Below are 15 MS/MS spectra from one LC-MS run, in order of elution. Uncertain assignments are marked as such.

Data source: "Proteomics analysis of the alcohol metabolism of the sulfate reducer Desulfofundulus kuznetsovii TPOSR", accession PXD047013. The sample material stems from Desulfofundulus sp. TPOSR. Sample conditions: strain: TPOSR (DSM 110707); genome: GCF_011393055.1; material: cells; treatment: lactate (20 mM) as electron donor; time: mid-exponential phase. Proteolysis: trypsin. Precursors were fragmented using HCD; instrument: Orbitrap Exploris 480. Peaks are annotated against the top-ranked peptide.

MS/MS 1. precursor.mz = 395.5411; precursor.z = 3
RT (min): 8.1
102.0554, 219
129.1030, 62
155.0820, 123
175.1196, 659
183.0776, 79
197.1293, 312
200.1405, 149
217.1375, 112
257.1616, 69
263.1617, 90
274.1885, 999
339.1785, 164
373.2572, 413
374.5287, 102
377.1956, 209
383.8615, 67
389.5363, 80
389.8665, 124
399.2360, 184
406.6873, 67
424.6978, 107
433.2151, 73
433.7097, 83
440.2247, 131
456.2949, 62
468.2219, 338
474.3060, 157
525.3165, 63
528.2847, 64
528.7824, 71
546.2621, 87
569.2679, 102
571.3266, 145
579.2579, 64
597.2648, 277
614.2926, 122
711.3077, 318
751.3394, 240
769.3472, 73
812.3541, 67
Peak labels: y2 at 274.1885, y1 at 175.1196, y3 at 373.2572, b4 at 468.2219, b6 at 711.3077, b5 at 597.2648, a1 at 102.0554, b3-H2O at 339.1785, y4 at 474.3060, y5-NH3 at 571.3266, a4 at 440.2247, prec-NH3+++ at 389.8665, a5 at 569.2679, prec-H2O+++ at 389.5363, b2-H2O at 183.0776, y9++ isotope at 528.7824, y2-NH3 at 257.1616, b7 at 812.3541, b5-H2O at 579.2579, y9++ at 528.2847, y4-H2O at 456.2949
Rank 1: EARE(-h2o)ENTVVR (prob. 45%); or EAREE(-h2o)NTVVR (prob. 40%); or another sequence or form (prob. 15%)
Same sequence; the site is what is uncertain.

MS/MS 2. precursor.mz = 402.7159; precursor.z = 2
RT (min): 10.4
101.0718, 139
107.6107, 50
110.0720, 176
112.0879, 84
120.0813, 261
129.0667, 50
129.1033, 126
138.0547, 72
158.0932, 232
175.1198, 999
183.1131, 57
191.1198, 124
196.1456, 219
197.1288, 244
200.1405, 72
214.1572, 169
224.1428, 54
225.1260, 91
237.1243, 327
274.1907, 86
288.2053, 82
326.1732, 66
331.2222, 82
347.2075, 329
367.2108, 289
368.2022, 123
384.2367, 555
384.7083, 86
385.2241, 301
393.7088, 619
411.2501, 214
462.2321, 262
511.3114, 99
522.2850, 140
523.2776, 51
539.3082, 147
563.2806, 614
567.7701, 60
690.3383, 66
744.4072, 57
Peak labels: y1 at 175.1198, prec-H2O++ at 393.7088, y5 at 563.2806, y3 at 347.2075, y4 at 462.2321, y1-NH3 at 158.0932, a2 at 214.1572, a1 at 101.0718, b2-NH3 at 225.1260, Imm-R-NH3 at 112.0879, b3-NH3 at 326.1732, b2-H2O at 224.1428
Rank 1: QLTDTAR (prob. 95%)

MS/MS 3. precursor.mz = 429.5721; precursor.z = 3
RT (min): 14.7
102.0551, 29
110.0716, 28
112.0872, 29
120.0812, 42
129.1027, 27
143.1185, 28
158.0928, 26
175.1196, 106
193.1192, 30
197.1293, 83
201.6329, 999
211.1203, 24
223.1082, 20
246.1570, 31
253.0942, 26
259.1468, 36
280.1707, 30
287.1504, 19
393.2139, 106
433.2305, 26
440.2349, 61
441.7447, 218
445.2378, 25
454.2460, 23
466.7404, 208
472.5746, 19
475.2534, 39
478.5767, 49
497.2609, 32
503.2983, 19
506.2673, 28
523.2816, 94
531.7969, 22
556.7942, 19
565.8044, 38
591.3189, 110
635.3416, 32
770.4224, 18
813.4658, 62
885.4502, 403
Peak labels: y3++ at 201.6329, b7 at 885.4502, y7-NH3++ at 466.7404, y1 at 175.1196, y8-NH3++ at 523.2816, a2 at 197.1293, Imm-F at 120.0812, y7++ at 475.2534, y4++ at 259.1468, y3-NH3++ at 193.1192, Imm-R-NH3 at 112.0872, Imm-E at 102.0551, y1-NH3 at 158.0928, y8++ at 531.7969, b9++ at 556.7942, b6 at 770.4224
Rank 1: (pyro)-EIIFREDARR (prob. 70%); or another sequence or form (prob. 30%)

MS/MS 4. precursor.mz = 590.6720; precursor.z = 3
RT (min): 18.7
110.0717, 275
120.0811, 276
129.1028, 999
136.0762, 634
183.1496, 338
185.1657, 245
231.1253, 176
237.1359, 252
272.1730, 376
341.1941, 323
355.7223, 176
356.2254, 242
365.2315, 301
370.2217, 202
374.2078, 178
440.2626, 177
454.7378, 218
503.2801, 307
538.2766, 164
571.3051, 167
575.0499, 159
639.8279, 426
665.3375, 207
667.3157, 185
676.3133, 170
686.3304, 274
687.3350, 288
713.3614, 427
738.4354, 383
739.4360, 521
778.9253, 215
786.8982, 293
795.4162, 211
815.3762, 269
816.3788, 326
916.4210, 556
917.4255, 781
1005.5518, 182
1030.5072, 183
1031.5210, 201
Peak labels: y1-H2O at 129.1028, Imm-Y at 136.0762, Imm-F at 120.0811, a2 at 185.1657, y14++ at 778.9253, y12++ at 665.3375
Rank 1: VLKVFPTAKYDSATTK as its M+1 isotope (prob. 60%); or another sequence or form (prob. 40%)

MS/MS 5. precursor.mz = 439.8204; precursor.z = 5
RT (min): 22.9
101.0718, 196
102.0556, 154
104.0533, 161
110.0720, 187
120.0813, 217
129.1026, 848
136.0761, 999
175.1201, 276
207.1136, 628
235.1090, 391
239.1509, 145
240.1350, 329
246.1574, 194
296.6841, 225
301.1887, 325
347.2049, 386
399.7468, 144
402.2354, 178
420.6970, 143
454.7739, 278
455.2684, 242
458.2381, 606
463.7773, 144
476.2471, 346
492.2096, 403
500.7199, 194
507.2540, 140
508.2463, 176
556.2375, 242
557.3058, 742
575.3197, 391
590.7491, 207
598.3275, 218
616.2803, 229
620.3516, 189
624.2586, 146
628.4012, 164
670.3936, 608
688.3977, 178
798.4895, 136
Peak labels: none
Rank 1: unassigned

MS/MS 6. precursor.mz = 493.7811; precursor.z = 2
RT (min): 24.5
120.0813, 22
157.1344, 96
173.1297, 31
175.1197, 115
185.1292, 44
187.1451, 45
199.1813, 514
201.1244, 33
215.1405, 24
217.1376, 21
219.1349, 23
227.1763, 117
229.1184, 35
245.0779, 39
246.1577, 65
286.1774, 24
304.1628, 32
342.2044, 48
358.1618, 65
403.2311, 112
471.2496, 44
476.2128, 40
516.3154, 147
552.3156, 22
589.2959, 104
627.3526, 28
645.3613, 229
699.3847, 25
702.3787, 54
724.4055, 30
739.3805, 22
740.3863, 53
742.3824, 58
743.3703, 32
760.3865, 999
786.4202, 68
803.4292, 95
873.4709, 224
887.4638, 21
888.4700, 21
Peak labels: y6 at 760.3865, a2 at 199.1813, y5 at 645.3613, y7 at 873.4709, y4 at 516.3154, b2 at 227.1763, y1 at 175.1197, y3 at 403.2311, int LDE at 358.1618, y6-H2O at 742.3824, b3 at 342.2044, b4 at 471.2496, int DE at 245.0779, int LD at 229.1184, int LD-CO at 201.1244, y2 at 304.1628, y5-H2O at 627.3526
Rank 1: LLDEIVER (prob. 99%)

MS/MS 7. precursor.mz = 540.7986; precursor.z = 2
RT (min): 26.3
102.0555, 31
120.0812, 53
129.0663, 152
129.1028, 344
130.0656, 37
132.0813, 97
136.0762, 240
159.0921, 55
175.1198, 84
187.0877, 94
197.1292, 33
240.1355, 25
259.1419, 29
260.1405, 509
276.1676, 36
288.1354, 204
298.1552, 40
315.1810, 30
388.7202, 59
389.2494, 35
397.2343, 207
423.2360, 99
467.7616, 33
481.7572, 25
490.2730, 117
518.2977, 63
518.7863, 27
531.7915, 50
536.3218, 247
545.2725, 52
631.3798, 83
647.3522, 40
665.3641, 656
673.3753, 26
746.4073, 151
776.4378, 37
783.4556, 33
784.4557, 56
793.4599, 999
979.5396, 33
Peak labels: y6 at 793.4599, y5 at 665.3641, a2 at 260.1405, y4 at 536.3218, y6++ at 397.2343, b2 at 288.1354, y7++ at 490.2730, y3 at 423.2360, y1 at 175.1198, int KELF at 518.2977, y6-NH3++ at 388.7202, Imm-W at 159.0921, Imm-F at 120.0812, b4 at 545.2725, prec-H2O++ at 531.7915, y5-H2O at 647.3522, y6-NH3 at 776.4378, y2 at 276.1676, y7 at 979.5396, Imm-E at 102.0555, int WK at 315.1810, y2-NH3 at 259.1419, y7-NH3++ at 481.7572
Rank 1: TWKELFTR (prob. 99%)

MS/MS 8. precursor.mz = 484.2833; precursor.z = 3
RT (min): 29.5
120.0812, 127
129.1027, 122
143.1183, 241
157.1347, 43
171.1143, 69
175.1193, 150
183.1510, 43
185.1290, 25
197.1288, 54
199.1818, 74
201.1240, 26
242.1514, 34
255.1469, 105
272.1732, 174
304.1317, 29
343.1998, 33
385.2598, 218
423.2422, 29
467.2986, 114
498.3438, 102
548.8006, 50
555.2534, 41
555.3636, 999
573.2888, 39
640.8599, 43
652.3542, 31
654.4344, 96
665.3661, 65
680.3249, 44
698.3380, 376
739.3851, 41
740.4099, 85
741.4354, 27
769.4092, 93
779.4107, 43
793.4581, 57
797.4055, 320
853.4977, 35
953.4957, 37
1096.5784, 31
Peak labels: y5 at 555.3636, b6 at 698.3380, b7 at 797.4055, int GI-CO at 143.1183, y3 at 385.2598, y2 at 272.1732, y1 at 175.1193, y2-NH3 at 255.1469, y4 at 498.3438, y6 at 654.4344, a7 at 769.4092, int GI at 171.1143, a2 at 197.1288, b6-H2O at 680.3249, b9 at 953.4957, int KDV at 343.1998
Rank 1: (pyro)-ELTEKDVVGILPR (prob. 70%); or another sequence or form (prob. 30%)

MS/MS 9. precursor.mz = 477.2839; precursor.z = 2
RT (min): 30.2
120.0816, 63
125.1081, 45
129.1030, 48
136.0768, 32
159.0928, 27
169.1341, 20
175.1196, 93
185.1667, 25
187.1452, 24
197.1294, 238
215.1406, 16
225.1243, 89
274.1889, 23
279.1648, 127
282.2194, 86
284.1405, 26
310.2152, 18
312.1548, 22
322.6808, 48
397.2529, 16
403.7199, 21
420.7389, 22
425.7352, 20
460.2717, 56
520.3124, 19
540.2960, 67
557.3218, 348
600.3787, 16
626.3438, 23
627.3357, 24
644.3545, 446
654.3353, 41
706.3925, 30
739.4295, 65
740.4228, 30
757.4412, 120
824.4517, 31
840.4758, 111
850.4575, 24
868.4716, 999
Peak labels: y5 at 644.3545, y4 at 557.3218, b2 at 197.1294, y4++ at 279.1648, y6 at 757.4412, y7 at 840.4758, y1 at 175.1196, a3 at 282.2194, y4-NH3 at 540.2960, y6-H2O at 739.4295, y3 at 460.2717, y5++ at 322.6808, Imm-W at 159.0928, int PW at 284.1405, y2 at 274.1889, y5-H2O at 626.3438, y7++ at 420.7389, a2 at 169.1341, b3 at 310.2152
Rank 1: LT(-h2o)ISPWVR (prob. 90%)

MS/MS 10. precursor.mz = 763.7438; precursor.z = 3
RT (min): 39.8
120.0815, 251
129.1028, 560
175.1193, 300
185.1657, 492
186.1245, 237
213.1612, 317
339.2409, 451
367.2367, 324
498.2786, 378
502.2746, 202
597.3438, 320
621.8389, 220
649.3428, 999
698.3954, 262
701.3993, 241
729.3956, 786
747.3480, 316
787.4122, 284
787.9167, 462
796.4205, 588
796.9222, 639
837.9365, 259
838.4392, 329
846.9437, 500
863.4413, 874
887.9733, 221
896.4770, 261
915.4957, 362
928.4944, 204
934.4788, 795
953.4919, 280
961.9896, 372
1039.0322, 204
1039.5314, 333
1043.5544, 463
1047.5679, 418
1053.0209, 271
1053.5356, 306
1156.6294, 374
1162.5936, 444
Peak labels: y5 at 649.3428, y7 at 863.4413, y8 at 934.4788, y14++ isotope at 796.9222, y14++ at 796.4205, y15++ at 846.9437, a2 at 185.1657, y14-NH3++ at 787.9167, a4 at 339.2409, y10 at 1162.5936, y9 at 1047.5679, b5 at 498.2786, y17++ at 961.9896, y19++ isotope at 1039.5314, y15-NH3++ at 838.4392, b4 at 367.2367, b6 at 597.3438, b2 at 213.1612, y6-NH3 at 747.3480, y1 at 175.1193, y14-H2O++ at 787.4122, y17-NH3++ at 953.4919, b7 at 698.3954, y16++ at 896.4770, y15-H2O++ at 837.9365, Imm-F at 120.0815, int GK at 186.1245, y16-NH3++ at 887.9733, b12++ at 621.8389, y19++ at 1039.0322, y4 at 502.2746
Rank 1: VLT(-h2o)AMVTPFGKDLAVDFQQAR (prob. 85%); or another sequence or form (prob. 15%)

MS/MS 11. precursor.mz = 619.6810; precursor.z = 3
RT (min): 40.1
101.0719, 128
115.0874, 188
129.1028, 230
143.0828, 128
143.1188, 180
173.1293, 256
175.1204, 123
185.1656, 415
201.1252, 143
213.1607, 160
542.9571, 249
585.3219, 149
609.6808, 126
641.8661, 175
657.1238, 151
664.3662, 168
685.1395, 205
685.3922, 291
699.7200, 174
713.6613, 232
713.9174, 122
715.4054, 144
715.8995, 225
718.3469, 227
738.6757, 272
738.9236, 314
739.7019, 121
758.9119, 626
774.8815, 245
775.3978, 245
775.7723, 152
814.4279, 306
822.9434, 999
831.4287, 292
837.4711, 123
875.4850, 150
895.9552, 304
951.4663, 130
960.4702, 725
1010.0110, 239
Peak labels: none
Rank 1: unknown

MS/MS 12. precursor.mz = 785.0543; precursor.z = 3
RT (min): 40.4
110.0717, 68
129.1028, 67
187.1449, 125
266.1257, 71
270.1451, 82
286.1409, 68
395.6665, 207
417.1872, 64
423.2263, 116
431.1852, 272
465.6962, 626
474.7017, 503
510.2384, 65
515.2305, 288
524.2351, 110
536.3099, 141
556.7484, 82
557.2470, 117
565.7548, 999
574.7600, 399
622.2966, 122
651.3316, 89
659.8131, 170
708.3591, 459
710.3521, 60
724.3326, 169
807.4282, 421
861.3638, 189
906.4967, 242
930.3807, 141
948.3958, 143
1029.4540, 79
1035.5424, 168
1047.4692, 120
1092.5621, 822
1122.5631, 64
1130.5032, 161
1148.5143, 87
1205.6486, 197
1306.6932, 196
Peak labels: none
Rank 1: no reliable match

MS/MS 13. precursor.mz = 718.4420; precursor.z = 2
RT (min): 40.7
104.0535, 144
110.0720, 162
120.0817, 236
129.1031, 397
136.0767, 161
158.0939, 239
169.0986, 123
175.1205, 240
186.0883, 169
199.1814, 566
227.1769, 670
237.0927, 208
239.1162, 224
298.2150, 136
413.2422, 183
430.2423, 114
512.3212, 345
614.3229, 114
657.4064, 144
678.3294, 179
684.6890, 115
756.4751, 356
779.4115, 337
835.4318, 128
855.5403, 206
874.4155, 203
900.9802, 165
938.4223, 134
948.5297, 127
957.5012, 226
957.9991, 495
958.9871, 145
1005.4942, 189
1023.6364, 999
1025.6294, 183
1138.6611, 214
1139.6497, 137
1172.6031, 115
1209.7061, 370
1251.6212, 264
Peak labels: y9 at 1023.6364, b2 at 227.1769, a2 at 199.1814, y11 at 1209.7061, y6 at 756.4751, y9++ at 512.3212, y1 at 175.1205, y1-NH3 at 158.0939, y10 at 1138.6611, y7 at 855.5403, b4 at 413.2422, y5 at 657.4064, b3 at 298.2150, int PA at 169.0986
Rank 1: LLADPAVVQQLLR (prob. 99%)

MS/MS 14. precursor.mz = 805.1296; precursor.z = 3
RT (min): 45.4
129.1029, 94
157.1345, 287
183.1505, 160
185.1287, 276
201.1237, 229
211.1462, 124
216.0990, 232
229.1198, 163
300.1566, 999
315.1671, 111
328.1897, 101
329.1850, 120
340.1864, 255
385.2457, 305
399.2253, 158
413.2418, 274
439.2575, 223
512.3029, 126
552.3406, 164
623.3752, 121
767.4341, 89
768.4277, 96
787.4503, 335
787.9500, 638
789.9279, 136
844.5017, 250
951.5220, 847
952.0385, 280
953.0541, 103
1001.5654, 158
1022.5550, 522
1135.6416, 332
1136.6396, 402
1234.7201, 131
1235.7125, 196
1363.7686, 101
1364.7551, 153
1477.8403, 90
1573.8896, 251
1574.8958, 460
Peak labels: none
Rank 1: unknown

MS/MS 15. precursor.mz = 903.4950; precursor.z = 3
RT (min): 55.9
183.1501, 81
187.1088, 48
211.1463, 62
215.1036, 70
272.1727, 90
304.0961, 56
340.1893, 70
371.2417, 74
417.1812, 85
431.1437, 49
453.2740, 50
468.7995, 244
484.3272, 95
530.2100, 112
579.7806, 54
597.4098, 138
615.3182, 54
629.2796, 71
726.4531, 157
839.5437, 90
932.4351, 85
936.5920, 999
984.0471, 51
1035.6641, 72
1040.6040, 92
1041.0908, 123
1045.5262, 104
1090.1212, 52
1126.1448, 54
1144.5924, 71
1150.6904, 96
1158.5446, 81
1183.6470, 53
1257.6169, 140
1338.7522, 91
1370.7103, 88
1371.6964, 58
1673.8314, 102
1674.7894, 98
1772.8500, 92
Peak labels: none
Rank 1: unassigned